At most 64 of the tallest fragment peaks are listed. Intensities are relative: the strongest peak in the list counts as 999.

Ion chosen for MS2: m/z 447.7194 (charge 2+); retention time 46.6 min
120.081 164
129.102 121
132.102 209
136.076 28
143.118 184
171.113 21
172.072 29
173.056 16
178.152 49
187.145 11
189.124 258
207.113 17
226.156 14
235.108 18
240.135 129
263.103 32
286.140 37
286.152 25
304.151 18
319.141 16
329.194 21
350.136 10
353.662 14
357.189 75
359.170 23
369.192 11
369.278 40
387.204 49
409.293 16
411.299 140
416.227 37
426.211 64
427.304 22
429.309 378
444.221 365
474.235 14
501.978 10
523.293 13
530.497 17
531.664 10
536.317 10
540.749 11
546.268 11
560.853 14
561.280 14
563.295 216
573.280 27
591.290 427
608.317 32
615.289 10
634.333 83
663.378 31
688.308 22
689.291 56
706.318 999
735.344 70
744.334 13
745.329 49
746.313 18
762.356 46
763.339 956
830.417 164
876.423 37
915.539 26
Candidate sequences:
  REASFDGI (very strong)
Mods: none; Elemental formula: C38H59N11O14; Monoisotopic mass: 893.4243 Da; Backbone bonds with an ion: 6 of 7; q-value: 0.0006; Protein: Xaa-Pro dipeptidase (PEPD, P12955); Protein positions: 159-166; Neutral mass: 893.424 Da; Residues whose order the peaks leave open: R1-E2
Peak identities:
120.081 164 F immonium
129.102 121 none
132.102 209 y1
136.076 28 none
143.118 184 none
171.113 21 y2-H2O
172.072 29 none
173.056 16 internal DG
178.152 49 none
187.145 11 none
189.124 258 y2
207.113 17 internal SF-CO
226.156 14 none
235.108 18 internal SF
240.135 129 none
263.103 32 internal FD
286.140 37 y3-H2O
286.152 25 b2
304.151 18 y3
319.141 16 none
329.194 21 a3
350.136 10 internal SFD
353.662 14 b6++
357.189 75 b3
359.170 23 none
369.192 11 none
369.278 40 none
387.204 49 none
409.293 16 none
411.299 140 none
416.227 37 a4
426.211 64 b4-H2O
427.304 22 none
429.309 378 none
444.221 365 b4
474.235 14 none
501.978 10 none
523.293 13 none
530.497 17 none
531.664 10 none
536.317 10 none
540.749 11 none
546.268 11 none
560.853 14 none
561.280 14 none
563.295 216 a5
573.280 27 b5-H2O
591.290 427 b5
608.317 32 none
615.289 10 none
634.333 83 none
663.378 31 none
688.308 22 b6-H2O
689.291 56 b6-NH3
706.318 999 b6
735.344 70 a7
744.334 13 none
745.329 49 b7-H2O
746.313 18 b7-NH3
762.356 46 none
763.339 956 b7
830.417 164 none
876.423 37 none
915.539 26 none

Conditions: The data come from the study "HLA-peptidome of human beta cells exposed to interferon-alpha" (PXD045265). Organism(s): Homo sapiens. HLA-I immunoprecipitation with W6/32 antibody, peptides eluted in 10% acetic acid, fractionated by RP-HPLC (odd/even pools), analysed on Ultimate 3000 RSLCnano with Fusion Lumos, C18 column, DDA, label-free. Recorded for this sample: strain: ECN90 beta-cell line; material: pancreatic beta cells; treatment: interferon-alpha; fraction: odd HPLC fractions pool. Measurement was carried out with no protease digestion.